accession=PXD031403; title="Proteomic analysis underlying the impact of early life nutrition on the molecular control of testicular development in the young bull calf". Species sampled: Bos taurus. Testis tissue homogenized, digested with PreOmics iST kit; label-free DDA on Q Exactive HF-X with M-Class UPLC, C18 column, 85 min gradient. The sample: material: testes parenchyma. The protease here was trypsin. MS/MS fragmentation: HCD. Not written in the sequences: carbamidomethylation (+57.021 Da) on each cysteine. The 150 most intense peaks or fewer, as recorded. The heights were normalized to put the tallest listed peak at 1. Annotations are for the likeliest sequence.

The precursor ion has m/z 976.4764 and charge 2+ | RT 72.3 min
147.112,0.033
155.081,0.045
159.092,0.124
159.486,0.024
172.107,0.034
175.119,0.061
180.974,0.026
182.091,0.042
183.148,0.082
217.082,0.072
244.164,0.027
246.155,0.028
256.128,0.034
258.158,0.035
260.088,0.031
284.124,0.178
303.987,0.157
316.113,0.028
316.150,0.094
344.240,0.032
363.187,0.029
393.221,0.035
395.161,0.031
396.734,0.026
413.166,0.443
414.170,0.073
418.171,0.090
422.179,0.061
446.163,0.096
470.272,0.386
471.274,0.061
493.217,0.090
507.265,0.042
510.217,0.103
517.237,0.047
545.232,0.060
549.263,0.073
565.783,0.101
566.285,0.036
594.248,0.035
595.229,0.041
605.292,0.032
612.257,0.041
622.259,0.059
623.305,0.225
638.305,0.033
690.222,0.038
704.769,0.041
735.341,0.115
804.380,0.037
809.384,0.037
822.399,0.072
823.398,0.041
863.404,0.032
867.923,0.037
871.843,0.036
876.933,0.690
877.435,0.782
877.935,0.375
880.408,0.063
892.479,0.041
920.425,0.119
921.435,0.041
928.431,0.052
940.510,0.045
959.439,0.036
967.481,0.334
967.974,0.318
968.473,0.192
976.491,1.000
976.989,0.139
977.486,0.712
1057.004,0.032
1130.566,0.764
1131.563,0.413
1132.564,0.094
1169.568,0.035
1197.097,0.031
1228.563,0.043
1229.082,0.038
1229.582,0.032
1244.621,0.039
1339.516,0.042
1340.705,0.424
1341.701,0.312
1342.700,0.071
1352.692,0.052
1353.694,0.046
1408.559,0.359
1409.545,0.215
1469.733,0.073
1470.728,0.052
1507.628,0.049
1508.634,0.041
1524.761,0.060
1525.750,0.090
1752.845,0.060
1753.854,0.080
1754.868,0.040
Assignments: y1 = 175.119, y3 = 422.179, y4 = 493.217, y5 = 622.259, y6 = 735.341, y7 = 863.404, y8 = 920.425, y10 = 1130.566, y10++ = 565.783, y12 = 1340.705, y13 = 1469.733, y16 = 1752.845, y16++ = 876.933, b6 = 612.257, b8 = 822.399, y16-H2O++ = 867.923, b2-H2O = 182.091, b6-H2O = 594.248, b6-NH3 = 595.229, b8-H2O = 804.380, a2 = 172.107, precursor-H2O++ = 967.481, int. PG = 155.081, int. PGE = 284.124, int. GEE = 316.113, int. PGEE = 413.166, int. PGEEP = 510.217, int. PGEEPI = 623.305, int. PGEE isotope = 414.170, y10++ isotope = 566.285, b8 isotope = 823.398, y16++ isotope = 877.435, y16++ 2nd isotope = 877.935, y8 isotope = 921.435, precursor-H2O++ isotope = 967.974, precursor-H2O++ 2nd isotope = 968.473, y10 isotope = 1131.563, y10 2nd isotope = 1132.564, y12 isotope = 1341.701, y12 2nd isotope = 1342.700, y13 isotope = 1470.728, y16 isotope = 1753.854, y16 2nd isotope = 1754.868
Peptide: QAPGEEPIPLGQLEASCR
Est. probability: 0.90
Alternative assignments: none close
Modified residues: only the fixed ones
Molecular formula: C82H134N24O29S
Calculated monoisotopic mass: 1950.9469 Da
Mass error: -4.4 ppm
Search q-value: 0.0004
Organism: Bos taurus
Residues the ladder does not order: Q1-A2, P3-E5, P7-I8, P9-L10, S16-C17